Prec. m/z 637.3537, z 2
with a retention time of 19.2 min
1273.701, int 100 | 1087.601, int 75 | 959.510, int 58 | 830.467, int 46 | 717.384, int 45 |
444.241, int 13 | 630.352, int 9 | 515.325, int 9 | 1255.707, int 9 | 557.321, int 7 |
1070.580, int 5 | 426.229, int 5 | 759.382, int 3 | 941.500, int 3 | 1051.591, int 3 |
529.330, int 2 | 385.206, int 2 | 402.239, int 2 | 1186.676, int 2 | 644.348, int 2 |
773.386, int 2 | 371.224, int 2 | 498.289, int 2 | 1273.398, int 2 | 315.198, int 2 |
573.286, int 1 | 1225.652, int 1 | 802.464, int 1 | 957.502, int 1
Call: SVKEISDIVQR
Certainty: 0.99
Mods: none
Chemical formula: C54H96N16O19
Intensity explained: 94%
Backbone bonds with an ion: 8 of 10
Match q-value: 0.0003
Protein: Tyrosine-protein kinase ABL1 (ABL1, P00519)
Organism: Homo sapiens
Assigned peaks: 315.198 = b3 | 371.224 = KEI internal | 402.239 = y3 | 426.229 = b4-H2O | 444.241 = b4 | 515.325 = y4 | 529.330 = a5 | 557.321 = b5 | 630.352 = y5 | 644.348 = b6 | 717.384 = y6 | 759.382 = b7 | 830.467 = y7 | 941.500 = y8-H2O | 959.510 = y8 | 1070.580 = y9-NH3 | 1087.601 = y9 | 1186.676 = y10 | 1273.701 = parent

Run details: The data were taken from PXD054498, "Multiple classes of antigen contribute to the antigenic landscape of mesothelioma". Sample source (organism): Homo sapiens. Conditions of this sample: material: pleural effusion cells; clinical group: epithelioid malignant pleural mesothelioma; extract: HLA class I peptides (W6/32 immunoprecipitation). The workflow contained no protease digestion step. Run on Bruker Daltonics timsTOF series.